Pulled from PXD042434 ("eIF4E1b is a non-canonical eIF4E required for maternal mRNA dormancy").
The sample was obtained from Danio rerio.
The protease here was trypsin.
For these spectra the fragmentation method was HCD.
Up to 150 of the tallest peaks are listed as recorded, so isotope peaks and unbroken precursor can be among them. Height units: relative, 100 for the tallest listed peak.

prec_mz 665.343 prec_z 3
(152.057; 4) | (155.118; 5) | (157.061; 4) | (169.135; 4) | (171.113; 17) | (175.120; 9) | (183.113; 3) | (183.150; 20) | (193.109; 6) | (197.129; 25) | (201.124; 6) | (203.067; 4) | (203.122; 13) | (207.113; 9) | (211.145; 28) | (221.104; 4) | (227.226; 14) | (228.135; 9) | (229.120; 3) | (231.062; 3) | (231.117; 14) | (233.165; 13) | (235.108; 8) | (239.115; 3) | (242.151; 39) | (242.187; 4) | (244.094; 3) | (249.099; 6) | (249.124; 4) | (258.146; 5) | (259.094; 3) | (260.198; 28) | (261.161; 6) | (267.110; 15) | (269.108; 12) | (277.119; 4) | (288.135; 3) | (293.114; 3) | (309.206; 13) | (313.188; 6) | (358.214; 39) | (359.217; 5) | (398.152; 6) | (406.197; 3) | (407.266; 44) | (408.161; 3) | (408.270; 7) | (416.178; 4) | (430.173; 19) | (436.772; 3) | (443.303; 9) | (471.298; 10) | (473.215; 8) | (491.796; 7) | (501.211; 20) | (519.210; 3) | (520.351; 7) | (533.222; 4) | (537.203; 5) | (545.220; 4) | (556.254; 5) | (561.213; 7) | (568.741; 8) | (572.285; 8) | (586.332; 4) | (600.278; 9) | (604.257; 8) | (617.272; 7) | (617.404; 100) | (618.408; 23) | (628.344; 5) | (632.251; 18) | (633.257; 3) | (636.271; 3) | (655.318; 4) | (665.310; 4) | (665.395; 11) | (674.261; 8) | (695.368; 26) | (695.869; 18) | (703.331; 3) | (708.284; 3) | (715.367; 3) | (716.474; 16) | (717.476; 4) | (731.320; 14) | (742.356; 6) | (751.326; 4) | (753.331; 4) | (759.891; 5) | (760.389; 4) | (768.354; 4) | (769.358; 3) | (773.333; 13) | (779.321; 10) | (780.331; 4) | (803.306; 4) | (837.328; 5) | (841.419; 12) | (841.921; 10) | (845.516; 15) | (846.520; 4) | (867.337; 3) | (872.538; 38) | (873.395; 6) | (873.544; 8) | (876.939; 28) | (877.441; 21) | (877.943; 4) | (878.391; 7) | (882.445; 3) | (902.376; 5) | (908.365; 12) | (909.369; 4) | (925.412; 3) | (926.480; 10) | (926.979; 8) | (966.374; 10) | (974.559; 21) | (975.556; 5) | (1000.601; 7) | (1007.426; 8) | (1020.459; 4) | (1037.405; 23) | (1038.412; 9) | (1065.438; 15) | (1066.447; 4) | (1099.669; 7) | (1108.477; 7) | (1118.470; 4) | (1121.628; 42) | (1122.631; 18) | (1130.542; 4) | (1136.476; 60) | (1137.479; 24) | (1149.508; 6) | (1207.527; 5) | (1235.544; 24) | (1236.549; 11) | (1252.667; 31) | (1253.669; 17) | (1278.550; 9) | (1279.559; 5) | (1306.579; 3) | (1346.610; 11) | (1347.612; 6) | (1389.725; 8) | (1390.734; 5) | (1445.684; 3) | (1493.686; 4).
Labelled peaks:
* 617.40 = y5
* 407.27 = y3
* 1121.63 = y9
* 358.21 = int. PIF
* 242.15 = b3
* 1252.67 = y10
* 260.20 = y2
* 876.94 = y14(2+)
* 695.37 = y11(2+)
* 618.41 = y5 13C
* 877.44 = y14(2+) 13C
* 974.56 = y8
* 501.21 = int. AYEH
* 430.17 = int. YEH
* 695.87 = y11(2+) 13C
* 1122.63 = y9 13C
* 1253.67 = y10 13C
* 716.47 = y6
* 845.52 = y7
* 309.21 = y5(2+)
* 841.42 = y13(2+)
* 471.30 = int. PIFI
* 926.48 = y15(2+)
* 841.92 = y13(2+) 13C
* 1278.55 = b11
* 1389.73 = y11
* 926.98 = y15(2+) 13C
* 561.21 = int. YEHM
* 520.35 = y4
* 408.27 = y3 13C
* 313.19 = b4
* 873.40 = b8
* 398.15 = int. EHM
* 1149.51 = b10
* 742.36 = b7
* 759.89 = y12(2+)
* 1390.73 = y11 13C
* 1279.56 = b11 13C
* 975.56 = y8 13C
* 359.22 = int. PIF 13C
* 537.20 = int. MFEE
* 545.22 = int. EHMF
* 760.39 = y12(2+) 13C
* 846.52 = y7 13C
* 877.94 = y14(2+) 13C2
* 1020.46 = b9
* 717.48 = y6 13C
* 416.18 = int. HMF
* 242.19 = y2-H2O
* 408.16 = int. MFE
Best hit: AAVAYEHMFEEVPIFIK
Confidence: high, 99%
PTMs: none; Molecular formula: C95H140N20O25S; Monoisotopic mass: 1993.0019 Da; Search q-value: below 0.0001; Protein: Eukaryotic translation initiation factor 3 subunit H-A (eif3ha, Q6AXJ2); Residues: 173-189; Stretches of unproven order: I16-K17